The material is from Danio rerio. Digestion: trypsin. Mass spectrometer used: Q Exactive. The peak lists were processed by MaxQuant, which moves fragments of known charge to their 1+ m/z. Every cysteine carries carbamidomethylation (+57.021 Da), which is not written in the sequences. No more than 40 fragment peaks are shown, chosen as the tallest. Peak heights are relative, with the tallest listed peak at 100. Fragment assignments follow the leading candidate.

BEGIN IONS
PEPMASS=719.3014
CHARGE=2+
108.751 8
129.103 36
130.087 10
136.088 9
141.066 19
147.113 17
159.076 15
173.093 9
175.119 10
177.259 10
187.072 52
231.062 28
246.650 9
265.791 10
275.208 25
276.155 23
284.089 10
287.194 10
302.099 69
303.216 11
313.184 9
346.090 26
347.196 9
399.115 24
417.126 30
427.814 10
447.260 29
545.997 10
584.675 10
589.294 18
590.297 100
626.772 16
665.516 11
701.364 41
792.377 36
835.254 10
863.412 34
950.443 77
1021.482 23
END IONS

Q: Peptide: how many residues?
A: Length: 14 residues.

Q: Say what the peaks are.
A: 147.113 = y1; 275.208 = y2; 447.260 = y4; 792.377 = y7; 863.412 = y8; 950.443 = y9; 1021.482 = y10; 187.072 = b2; 302.099 = b3; 417.126 = b4; 129.103 = y1-H2O; 130.087 = y1-NH3; 284.089 = b3-H2O; 399.115 = b4-H2O; 159.076 = a2; 173.093 = int AT; 231.062 = int DD; 346.090 = int DDD

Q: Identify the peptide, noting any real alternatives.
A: ADDDASATEDGDKK
Estimated confidence: 99%

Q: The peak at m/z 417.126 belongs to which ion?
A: m/z 417.126 is assigned as b4, that is, the first 4 residues (ADDD), charge 1+.

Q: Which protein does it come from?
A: Non-histone chromosomal protein HMG-like (hmgn1b, A0A0R4IBX9), residues 70 to 83.

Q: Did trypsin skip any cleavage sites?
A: No cut occurred after K13, so the count is 1.